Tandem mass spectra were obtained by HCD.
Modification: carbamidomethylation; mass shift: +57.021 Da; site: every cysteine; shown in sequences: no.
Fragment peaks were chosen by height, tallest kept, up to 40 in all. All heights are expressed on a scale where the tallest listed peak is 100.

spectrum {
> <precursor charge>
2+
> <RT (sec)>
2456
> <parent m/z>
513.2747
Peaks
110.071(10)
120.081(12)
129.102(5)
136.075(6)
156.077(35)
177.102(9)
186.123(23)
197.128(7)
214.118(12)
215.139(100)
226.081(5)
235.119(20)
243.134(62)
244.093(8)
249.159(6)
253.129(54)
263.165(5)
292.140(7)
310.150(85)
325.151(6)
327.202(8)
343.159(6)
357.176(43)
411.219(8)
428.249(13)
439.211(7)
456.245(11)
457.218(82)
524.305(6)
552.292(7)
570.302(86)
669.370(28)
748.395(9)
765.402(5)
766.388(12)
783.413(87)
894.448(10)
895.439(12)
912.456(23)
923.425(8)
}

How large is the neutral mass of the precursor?
1024.535 Da, from (m/z − 1.00728) × 2.

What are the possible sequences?
1. LENVLFGPH	very high

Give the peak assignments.
110.071: imm. H | 120.081: imm. F | 156.077: y1 | 186.123: int NV-28 | 214.118: int NV | 215.139: a2 | 226.081: int EN-18 | 235.119: y2-18 | 243.134: b2 | 244.093: int EN | 253.129: y2 | 292.140: y3-18 | 310.150: y3 | 325.151: int ENV-18 | 327.202: int NVL | 343.159: int ENV | 357.176: b3 | 428.249: a4 | 439.211: y4-18 | 456.245: b4 | 457.218: y4 | 570.302: y5 | 669.370: y6 | 766.388: y7-17 | 783.413: y7 | 894.448: y8-18 | 912.456: y8

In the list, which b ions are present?
b2, b3 and b4.